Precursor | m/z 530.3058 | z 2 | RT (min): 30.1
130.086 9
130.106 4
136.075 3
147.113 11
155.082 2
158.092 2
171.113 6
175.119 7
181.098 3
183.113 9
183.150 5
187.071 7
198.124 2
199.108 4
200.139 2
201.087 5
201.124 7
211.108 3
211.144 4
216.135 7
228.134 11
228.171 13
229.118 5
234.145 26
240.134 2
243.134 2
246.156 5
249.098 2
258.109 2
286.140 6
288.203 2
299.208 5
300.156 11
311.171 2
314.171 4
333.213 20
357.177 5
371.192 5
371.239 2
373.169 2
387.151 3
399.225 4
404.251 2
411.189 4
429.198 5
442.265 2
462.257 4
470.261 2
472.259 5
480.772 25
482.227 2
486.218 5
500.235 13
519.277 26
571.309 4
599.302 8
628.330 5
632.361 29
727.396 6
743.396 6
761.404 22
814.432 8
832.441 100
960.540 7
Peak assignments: [(130.086, "y1-NH3"), (147.113, "y1"), (171.113, "internal-IG"), (187.071, "internal-GE"), (200.139, "internal-KA"), (201.087, "internal-AE"), (201.124, "internal-EV-CO"), (211.108, "internal-EV-H2O"), (211.144, "b2-NH3"), (216.135, "y2-H2O"), (228.171, "b2"), (229.118, "internal-EV"), (234.145, "y2"), (243.134, "internal-EI"), (286.140, "internal-GEV"), (299.208, "b3"), (300.156, "internal-EIG"), (314.171, "internal-AEI"), (333.213, "y3"), (371.192, "internal-AEIG"), (373.169, "internal-GEVS"), (399.225, "internal-IGEV"), (429.198, "internal-EIGE"), (442.265, "internal-KAEI"), (462.257, "y4"), (472.259, "y9-NH3^2"), (480.772, "y9^2"), (519.277, "y5"), (632.361, "y6"), (727.396, "b7"), (743.396, "y7-H2O"), (761.404, "y7"), (814.432, "y8-H2O"), (832.441, "y8"), (960.540, "y9")]
Ranking:
#1 VKAEIGEVSK (almost certain)
PTMs: none | Elemental formula: C46H82N12O16 | Matched intensity: 77% | Bonds covered: 9 of 9 | Order taken from the database: none

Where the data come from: Organism: Cajanus cajan. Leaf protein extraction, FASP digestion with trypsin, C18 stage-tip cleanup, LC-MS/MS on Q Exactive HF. Conditions of this sample: material: leaf. Digest: trypsin. Measured on Q Exactive HF.